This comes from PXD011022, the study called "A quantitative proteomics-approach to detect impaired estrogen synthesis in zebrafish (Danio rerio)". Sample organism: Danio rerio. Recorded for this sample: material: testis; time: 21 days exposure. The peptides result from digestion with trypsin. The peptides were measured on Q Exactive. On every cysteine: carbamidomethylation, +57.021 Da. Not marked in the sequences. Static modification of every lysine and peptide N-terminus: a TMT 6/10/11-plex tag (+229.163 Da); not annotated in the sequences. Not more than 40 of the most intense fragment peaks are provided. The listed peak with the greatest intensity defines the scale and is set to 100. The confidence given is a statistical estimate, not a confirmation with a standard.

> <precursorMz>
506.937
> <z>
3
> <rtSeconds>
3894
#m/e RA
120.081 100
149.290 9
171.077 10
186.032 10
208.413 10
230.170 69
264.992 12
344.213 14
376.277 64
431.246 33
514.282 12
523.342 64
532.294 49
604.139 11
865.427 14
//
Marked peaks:
  376.28 y1+
  523.34 y2+
  344.21 b1+
  431.25 b2+
  532.29 b3+
  865.43 b6+
  514.28 b3-H2O+
  120.08 imm. F
  230.17 intact tag
Plausible peptides:
* NSTFADMFK: 99%
Source protein: transketolase (tktb, Q6PHI8) | Location: 347-355 | Taxon: Danio rerio